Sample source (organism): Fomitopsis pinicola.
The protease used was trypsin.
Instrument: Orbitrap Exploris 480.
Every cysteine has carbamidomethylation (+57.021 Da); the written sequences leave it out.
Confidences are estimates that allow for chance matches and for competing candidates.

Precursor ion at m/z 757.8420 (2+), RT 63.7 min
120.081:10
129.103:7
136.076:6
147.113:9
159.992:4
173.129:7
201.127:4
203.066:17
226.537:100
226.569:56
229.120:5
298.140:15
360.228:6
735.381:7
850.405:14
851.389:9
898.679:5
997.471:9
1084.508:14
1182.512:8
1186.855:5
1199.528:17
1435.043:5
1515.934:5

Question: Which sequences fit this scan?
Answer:
1. DSIDSFDNFNNVK - 0.99

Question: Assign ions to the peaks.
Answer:
ion	m/z
immonium F	120.081
y1-H2O	129.103
y1	147.113
b2	203.066
b3-H2O	298.140
y3	360.228
y6	735.381
y7	850.405
y8	997.471
y9	1084.508
y10-NH3	1182.512
y10	1199.528